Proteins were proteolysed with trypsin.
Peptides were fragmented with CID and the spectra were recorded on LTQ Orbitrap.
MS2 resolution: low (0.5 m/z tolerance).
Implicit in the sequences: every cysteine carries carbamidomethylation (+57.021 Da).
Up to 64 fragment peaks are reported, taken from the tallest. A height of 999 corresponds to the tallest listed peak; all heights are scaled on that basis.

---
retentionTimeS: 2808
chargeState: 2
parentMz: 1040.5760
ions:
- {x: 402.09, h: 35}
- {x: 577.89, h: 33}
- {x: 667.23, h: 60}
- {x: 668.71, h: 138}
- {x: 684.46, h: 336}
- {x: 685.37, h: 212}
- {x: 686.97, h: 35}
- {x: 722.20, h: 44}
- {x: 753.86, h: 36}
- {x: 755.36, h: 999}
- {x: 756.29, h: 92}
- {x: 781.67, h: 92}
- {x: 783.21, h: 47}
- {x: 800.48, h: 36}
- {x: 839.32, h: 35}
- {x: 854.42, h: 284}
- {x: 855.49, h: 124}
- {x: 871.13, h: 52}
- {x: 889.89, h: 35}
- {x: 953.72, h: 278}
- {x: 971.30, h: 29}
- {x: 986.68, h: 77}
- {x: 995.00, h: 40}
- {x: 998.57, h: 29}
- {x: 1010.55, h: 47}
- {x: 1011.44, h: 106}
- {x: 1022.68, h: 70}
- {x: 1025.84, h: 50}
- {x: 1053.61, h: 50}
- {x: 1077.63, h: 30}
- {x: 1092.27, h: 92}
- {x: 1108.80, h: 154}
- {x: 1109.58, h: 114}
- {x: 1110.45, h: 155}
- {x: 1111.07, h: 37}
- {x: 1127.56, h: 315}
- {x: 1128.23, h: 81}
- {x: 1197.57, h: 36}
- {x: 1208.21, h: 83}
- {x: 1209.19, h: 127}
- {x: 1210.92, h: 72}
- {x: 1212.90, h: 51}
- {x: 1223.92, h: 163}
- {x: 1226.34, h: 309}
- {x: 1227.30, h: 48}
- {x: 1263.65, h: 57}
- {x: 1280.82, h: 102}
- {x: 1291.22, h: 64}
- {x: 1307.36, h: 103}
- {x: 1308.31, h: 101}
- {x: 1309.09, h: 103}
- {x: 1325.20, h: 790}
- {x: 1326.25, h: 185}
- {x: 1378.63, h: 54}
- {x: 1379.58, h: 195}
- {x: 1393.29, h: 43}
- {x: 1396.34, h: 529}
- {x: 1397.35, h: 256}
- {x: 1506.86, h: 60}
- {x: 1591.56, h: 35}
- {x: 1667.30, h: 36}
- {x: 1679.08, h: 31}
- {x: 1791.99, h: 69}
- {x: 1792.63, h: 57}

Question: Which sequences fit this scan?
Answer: EGVQCLIGNGVVVAPDALLR
ID confidence: 99%

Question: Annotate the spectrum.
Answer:
mz,ion
684.46,y6
755.36,y7
854.42,y8
953.72,y9
1223.92,y12
1280.82,y13
1506.86,y15
753.86,y15²⁺
800.48,b7
971.30,b9
1127.56,b11
1226.34,b12
1396.34,b14
667.23,y6-NH3
1263.65,y13-NH3
783.21,b7-NH3
839.32,b8-H2O
1010.55,b10-H2O
1011.44,b10-NH3
1110.45,b11-NH3
1378.63,b14-H2O
1379.58,b14-NH3
1591.56,b16-NH3
756.29,y7 13C
855.49,y8 13C
1227.30,b12 13C
1397.35,b14 13C